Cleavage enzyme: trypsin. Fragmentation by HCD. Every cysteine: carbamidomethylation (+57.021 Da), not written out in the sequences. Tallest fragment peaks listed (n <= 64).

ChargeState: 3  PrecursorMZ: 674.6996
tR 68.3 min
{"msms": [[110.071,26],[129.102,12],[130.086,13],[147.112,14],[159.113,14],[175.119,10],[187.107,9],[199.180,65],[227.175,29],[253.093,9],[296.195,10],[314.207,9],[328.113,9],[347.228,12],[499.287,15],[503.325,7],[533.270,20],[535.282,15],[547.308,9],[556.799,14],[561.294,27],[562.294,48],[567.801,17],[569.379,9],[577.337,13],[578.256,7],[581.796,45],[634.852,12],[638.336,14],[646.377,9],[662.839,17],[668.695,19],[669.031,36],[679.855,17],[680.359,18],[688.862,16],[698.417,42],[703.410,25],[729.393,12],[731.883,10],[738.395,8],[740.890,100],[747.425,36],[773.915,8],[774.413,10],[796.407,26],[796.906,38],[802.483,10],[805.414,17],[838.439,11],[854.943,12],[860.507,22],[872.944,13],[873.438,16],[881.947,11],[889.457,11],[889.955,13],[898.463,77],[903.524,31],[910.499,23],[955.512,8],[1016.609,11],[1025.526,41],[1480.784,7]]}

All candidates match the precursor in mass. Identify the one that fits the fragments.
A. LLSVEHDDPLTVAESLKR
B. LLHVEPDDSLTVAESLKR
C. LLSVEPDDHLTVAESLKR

C
Matching the b and y ions to the spectrum gives 13 for A, 8 for B and 15 for C.

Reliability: very strong
Explained peaks: 110.07 (immonium H); 159.11 (int. SV-CO); 175.12 (y1); 187.11 (int. SV); 199.18 (a2); 227.18 (b2); 253.09 (int. DH); 296.20 (b3-H2O); 314.21 (b3); 328.11 (int. PDD); 503.33 (y4); 577.34 (y10++); 578.26 (int. PDDHL); 634.85 (y11++); 668.70 (precursor-H2O+++); 669.03 (precursor-NH3+++); 703.41 (y6); 731.88 (y13-H2O++); 740.89 (y13++); 796.41 (y14-H2O++); 796.91 (y14-NH3++); 802.48 (y7); 805.41 (y14++); 854.94 (y15++); 889.46 (y16-H2O++); 889.96 (y16-NH3++); 898.46 (y16++); 903.52 (y8); 1016.61 (y9); 1480.78 (y13)